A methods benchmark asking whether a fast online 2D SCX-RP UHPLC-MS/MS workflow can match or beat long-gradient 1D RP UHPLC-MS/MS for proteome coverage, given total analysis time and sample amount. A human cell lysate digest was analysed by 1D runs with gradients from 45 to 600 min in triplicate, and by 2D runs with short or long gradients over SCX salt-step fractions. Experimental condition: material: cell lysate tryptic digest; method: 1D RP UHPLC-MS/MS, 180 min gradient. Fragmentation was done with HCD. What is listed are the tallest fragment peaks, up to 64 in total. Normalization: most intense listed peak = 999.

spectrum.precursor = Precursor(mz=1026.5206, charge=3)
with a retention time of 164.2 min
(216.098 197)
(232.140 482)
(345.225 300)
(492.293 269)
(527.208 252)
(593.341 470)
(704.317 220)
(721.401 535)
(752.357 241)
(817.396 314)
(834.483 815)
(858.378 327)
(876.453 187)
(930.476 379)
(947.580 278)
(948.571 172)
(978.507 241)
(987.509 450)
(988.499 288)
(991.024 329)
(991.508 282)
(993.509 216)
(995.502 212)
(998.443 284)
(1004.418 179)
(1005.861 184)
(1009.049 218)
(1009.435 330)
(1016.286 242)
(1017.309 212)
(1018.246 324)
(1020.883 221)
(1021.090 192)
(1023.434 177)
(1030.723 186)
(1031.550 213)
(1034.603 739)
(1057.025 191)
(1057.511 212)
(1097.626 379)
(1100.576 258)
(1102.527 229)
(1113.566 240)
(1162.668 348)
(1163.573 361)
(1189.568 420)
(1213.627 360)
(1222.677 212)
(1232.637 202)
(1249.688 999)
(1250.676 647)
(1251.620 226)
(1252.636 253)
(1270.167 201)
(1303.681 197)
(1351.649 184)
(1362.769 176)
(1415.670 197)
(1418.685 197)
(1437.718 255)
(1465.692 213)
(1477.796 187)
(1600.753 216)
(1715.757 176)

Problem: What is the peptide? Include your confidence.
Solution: GFGSQLLHFDSPENADISQSLLQTFIGR
Certainty: very strong

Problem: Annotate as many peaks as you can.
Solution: 232.14 = y2 | 345.23 = y3 | 492.29 = y4 | 593.34 = y5 | 721.40 = y6 | 834.48 = y7 | 947.58 = y8 | 1034.60 = y9 | 1162.67 = y10 | 1249.69 = y11 | 1362.77 = y12 | 1477.80 = y13 | 988.50 = y18^2 | 987.51 = b9 | 1102.53 = b10 | 1189.57 = b11 | 1415.67 = b13 | 1600.75 = b15 | 1715.76 = b16 | 858.38 = b16^2 | 216.10 = int(SQ) | 527.21 = int(PENAD)

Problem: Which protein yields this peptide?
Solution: DNA replication complex GINS protein PSF3 (GINS3, Q9BRX5), residues 118 to 145.

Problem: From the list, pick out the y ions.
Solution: y2, y3, y4, y5, y6, y7, y8, y9, y10, y11, y12, y13 and y18.

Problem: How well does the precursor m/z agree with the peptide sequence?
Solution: Referenced to the computed m/z of 1026.5157, the error is +4.7 ppm.

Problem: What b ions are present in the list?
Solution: b9, b10, b11, b13, b15 and b16.